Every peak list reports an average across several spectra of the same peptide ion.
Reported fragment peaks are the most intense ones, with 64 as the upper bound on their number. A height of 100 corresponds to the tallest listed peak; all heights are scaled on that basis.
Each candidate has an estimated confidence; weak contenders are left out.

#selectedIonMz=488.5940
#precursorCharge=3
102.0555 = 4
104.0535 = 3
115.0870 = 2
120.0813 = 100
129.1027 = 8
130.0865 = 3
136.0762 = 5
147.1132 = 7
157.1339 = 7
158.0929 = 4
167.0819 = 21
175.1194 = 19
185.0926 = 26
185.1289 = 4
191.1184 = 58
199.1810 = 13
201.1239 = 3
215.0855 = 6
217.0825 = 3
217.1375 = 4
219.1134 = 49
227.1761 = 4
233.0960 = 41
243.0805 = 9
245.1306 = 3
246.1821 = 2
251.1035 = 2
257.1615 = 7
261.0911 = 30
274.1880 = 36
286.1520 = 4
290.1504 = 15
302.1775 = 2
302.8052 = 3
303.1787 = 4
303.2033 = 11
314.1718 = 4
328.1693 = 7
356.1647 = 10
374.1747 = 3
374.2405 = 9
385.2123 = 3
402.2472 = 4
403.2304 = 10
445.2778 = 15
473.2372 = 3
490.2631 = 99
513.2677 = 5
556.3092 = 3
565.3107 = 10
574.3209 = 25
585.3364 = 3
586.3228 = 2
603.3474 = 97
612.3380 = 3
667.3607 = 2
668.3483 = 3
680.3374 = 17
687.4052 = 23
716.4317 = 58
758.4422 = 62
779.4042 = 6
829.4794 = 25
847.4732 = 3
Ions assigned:
  104.0535 immonium M
  120.0813 b2-H2O^2
  136.0762 immonium Y
  158.0929 y1-NH3
  175.1194 y1
  257.1615 b2
  286.1520 y2-NH3
  303.1787 y2
  402.2472 y3
  565.3107 y4
  667.3607 b6-H2O
  680.3374 y5
  779.4042 y6
Candidates, best first: {"QKSPMLVDYVQR": "secure"}
PTMs: none
Monoisotopic mass: 1462.7602 Da
Backbone bonds with an ion: 7 of 11
Protein match: Galactose-1-phosphate uridylyltransferase (galT, P09148)

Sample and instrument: Organism: Escherichia coli. Fragmented by HCD.